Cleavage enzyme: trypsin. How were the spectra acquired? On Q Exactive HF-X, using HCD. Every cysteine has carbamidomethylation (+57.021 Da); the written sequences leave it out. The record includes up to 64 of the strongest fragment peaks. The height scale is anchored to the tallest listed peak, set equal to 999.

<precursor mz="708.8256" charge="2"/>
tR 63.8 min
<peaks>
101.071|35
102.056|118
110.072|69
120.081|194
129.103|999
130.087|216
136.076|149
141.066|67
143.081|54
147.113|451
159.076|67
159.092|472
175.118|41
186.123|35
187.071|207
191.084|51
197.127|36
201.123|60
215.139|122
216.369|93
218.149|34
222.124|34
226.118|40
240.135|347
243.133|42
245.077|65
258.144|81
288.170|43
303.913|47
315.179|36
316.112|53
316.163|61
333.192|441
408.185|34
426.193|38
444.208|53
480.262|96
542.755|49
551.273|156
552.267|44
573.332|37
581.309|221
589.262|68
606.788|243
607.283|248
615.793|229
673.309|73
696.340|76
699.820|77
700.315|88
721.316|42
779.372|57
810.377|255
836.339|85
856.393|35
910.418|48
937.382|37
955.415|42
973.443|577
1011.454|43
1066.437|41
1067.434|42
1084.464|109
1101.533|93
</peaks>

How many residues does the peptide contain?
It contains 11 residues.

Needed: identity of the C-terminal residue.
Lysine [K].

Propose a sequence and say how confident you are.
ADEKYNDTFWK (0.99)

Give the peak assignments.
- 147.113: y1+
- 333.192: y2+
- 480.262: y3+
- 581.309: y4+
- 696.340: y5+
- 810.377: y6+
- 973.443: y7+
- 1101.533: y8+
- 551.273: y8++
- 615.793: y9++
- 673.309: y10++
- 187.071: b2+
- 316.112: b3+
- 444.208: b4+
- 721.316: b6+
- 836.339: b7+
- 937.382: b8+
- 1084.464: b9+
- 129.103: y1-H2O+
- 130.087: y1-NH3+
- 315.179: y2-H2O+
- 316.163: y2-NH3+
- 542.755: y8-NH3++
- 606.788: y9-H2O++
- 426.193: b4-H2O+
- 589.262: b5-H2O+
- 1066.437: b9-H2O+
- 1067.434: b9-NH3+
- 159.076: a2+
- 699.820: parent-H2O++
- 700.315: parent-NH3++
- 240.135: internal-EK-H2O
- 245.077: internal-DE
- 258.144: internal-EK
- 102.056: imm E
- 120.081: imm F
- 136.076: imm Y
- 159.092: imm W

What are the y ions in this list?
y1, y2, y3, y4, y5, y6, y7, y8, y9 and y10.

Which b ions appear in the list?
b2, b3, b4, b6, b7, b8 and b9.

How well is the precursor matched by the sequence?
The theoretical value, m/z 708.8251, yields a relative error of +0.6 ppm.

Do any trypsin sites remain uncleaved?
It contains 1, located after K4.